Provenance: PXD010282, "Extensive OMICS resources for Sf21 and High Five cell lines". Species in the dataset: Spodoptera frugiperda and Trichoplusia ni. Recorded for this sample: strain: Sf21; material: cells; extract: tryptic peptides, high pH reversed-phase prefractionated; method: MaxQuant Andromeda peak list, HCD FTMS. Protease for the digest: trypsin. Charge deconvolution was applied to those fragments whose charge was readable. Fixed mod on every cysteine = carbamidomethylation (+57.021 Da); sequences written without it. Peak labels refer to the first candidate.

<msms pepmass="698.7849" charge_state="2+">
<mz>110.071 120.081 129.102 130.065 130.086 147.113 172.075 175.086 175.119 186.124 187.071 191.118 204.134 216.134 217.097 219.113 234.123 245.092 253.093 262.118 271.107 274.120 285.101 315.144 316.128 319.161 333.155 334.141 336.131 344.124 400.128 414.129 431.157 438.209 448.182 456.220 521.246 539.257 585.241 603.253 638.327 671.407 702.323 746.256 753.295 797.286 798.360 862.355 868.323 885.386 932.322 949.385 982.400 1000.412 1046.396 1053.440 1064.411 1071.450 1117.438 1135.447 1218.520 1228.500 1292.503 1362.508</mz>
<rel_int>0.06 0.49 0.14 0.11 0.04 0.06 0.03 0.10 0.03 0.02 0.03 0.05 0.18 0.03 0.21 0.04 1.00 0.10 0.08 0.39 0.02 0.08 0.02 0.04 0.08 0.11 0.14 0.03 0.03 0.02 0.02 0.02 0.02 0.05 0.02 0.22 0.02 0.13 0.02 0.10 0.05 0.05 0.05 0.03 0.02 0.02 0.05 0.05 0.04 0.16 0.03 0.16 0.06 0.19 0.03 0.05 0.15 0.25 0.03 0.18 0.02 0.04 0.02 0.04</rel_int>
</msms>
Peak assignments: 110.071 is immonium H, 120.081 is immonium F, 129.102 is y1-18, 130.086 is y1-17, 147.113 is y1, 186.124 is y2-18, 187.071 is int AD, 191.118 is int FA-28, 204.134 is y2, 219.113 is int FA, 234.123 is a2, 245.092 is b2-17, 253.093 is int HD, 262.118 is b2, 285.101 is int M(+15.99)H, 315.144 is b3-18, 316.128 is b3-17, 319.161 is y3, 333.155 is b3, 334.141 is int FAD, 400.128 is int M(+15.99)HD, 431.157 is b4-17, 438.209 is y4-18, 448.182 is b4, 456.220 is y4, 539.257 is y5-64, 585.241 is y5-18, 603.253 is y5, 638.327 is y6-64, 702.323 is y6, 798.360 is y7-64, 862.355 is y7, 885.386 is y8-64, 949.385 is y8, 1000.412 is y9-64, 1046.396 is y9-18, 1064.411 is y9, 1071.450 is y10-64, 1117.438 is y10-18, 1135.447 is y10, 1218.520 is y11-64
Matches:
1. NFADSCVM(+15.99)HDGK - 0.99
Modifications: oxidation on M8
Matched intensity: 82%
Precursor neutral mass: 1395.555 Da